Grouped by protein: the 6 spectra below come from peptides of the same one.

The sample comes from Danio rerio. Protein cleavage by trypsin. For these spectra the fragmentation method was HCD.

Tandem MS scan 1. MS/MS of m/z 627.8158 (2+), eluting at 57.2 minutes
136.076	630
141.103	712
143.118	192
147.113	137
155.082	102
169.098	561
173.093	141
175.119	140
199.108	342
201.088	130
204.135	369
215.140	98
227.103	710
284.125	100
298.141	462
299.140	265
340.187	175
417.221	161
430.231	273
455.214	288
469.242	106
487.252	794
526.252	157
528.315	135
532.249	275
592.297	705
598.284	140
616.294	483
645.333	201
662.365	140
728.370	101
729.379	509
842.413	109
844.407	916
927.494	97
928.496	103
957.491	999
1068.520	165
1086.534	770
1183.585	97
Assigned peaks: y(1) 147.113, y(2) 204.135, y(4) 430.231, y(5) 487.252, y(6) 616.294, y(7) 729.379, y(8) 844.407, y(9) 957.491, y(10) 1086.534, y(11) 1183.585, y(11)^2 592.297, b(2) 169.098, b(3) 298.141, b(5) 526.252, y(5)-H2O 469.242, y(6)-H2O 598.284, y(10)-H2O 1068.520, a(2) 141.103, int GP 155.082, int PE-CO 199.108, int PE 227.103, int EGP 284.125, int PEL 340.187, int PELD 455.214
ID: APELDIEGPEGK
ID confidence: 0.99

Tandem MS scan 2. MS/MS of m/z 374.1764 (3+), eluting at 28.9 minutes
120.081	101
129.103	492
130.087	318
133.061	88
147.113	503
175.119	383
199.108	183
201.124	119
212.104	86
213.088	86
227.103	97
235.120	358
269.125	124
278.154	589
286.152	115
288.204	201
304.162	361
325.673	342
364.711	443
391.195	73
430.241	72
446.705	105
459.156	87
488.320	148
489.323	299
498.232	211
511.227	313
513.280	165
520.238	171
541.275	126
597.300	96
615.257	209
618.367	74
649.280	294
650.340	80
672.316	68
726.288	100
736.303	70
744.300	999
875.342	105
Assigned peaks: y(1) 147.113, y(2) 278.154, y(6) 736.303, y(7)^2 446.705, y(8)^2 511.227, b(5) 597.300, y(1)-H2O 129.103, y(1)-NH3 130.087, a(2) 201.124, int PDMD 459.156, int ERPD 498.232
ID: VERPDMDMK
ID confidence: 0.99

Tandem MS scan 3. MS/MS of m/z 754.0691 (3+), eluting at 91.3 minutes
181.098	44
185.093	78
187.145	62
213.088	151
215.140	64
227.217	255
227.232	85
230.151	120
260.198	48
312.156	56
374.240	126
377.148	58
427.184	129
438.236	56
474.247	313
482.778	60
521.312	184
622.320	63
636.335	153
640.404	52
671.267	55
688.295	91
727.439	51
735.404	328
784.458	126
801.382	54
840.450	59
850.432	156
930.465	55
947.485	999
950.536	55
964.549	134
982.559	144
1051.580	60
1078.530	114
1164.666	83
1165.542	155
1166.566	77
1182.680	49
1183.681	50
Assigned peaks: y(2) 260.198, y(3) 374.240, y(4) 521.312, y(5) 636.335, y(6) 735.404, y(7) 850.432, y(8) 947.485, y(8)^2 474.247, y(9) 1078.530, b(2) 215.140, b(6) 640.404, b(7) 727.439, b(8) 784.458, b(10) 982.559, b(12) 1182.680, y(8)-NH3 930.465, b(10)-H2O 964.549, b(10)-H2O^2 482.778, b(12)-H2O 1164.666, a(2) 187.145, int PS 185.093, int PD 213.088, int TK 230.151, int PDV 312.156, int DFN 377.148, int PDVD 427.184, int PDVDFN 688.295, b(12) M+1 1183.681
ID: LTKPSLSGPTISMPDVDFNLK
ID confidence: 0.99

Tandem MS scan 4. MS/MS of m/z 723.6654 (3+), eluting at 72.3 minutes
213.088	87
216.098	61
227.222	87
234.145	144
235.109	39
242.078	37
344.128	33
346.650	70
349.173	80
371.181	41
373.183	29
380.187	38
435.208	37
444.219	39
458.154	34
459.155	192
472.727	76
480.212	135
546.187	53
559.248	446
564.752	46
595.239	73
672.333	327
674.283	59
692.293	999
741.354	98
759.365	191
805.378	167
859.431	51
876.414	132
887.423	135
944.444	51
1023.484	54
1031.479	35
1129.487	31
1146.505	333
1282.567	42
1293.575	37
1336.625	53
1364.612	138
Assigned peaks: y(2) 234.145, y(3) 349.173, y(4) 480.212, y(5) 595.239, y(6) 692.293, y(6)^2 346.650, y(7) 805.378, y(8) 876.414, y(9) 1023.484, y(12) 1282.567, b(3) 373.183, b(4) 444.219, b(5) 559.248, b(6) 672.333, b(7) 759.365, b(7)^2 380.187, b(8) 887.423, b(9) 944.444, b(9)^2 472.727, b(10) 1031.479, b(11) 1146.505, b(12) 1293.575, b(13) 1364.612, y(6)-H2O 674.283, b(7)-H2O 741.354, b(7)-H2O^2 371.181, b(8)-H2O^2 435.208, b(11)-NH3 1129.487, b(11)-H2O^2 564.752, a(8) 859.431, a(13) 1336.625, int PD 213.088, int SQ 216.098, int PDM 344.128, int PDMD 459.155, int PDMDS 546.187
ID: RSEADISQGSDFAIPDMDSK
ID confidence: 0.99

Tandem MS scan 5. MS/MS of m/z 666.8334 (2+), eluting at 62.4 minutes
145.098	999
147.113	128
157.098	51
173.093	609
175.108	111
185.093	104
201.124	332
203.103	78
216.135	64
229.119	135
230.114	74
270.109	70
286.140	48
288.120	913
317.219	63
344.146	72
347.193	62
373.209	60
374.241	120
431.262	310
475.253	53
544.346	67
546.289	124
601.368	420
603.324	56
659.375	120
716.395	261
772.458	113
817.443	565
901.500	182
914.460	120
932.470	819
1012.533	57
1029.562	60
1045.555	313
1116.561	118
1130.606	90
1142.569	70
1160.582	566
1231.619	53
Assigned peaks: y(1) 147.113, y(3) 317.219, y(4) 374.241, y(5) 431.262, y(6) 544.346, y(7) 601.368, y(8) 716.395, y(9) 817.443, y(10) 932.470, y(11) 1045.555, y(12) 1160.582, y(13) 1231.619, b(2) 173.093, b(3) 288.120, y(10)-H2O 914.460, y(12)-H2O 1142.569, b(3)-H2O 270.109, a(2) 145.098, int DL-CO 201.124, int DL 229.119, int DGL 286.140, int DLD 344.146
ID: TADLDTDGLGGGLK
ID confidence: 0.90

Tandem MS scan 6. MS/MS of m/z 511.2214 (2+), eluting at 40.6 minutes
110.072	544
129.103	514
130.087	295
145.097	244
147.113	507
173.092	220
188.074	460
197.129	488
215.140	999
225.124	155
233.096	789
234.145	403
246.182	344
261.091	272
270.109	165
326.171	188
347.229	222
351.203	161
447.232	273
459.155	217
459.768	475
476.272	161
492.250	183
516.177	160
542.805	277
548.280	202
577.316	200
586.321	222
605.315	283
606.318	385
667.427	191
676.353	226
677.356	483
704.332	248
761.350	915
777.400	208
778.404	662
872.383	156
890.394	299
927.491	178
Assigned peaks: y(1) 147.113, y(2) 246.182, y(4) 492.250, y(6) 704.332, y(7) 761.350, y(8) 890.394, b(2) 261.091, y(1)-H2O 129.103, y(1)-NH3 130.087, y(8)-H2O 872.383, a(2) 233.096, int GPD 270.109, int PDMD 459.155
ID: MEGPDMDVK
ID confidence: 0.99
Probably mixed in: ELTAEELSK (2+), giving y(2) 234.145, y(3) 347.229, y(4) 476.272, y(5) 605.315, y(6) 676.353, y(7) 777.400

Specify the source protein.
AHNAK nucleoprotein (ahnak, F1QZ50).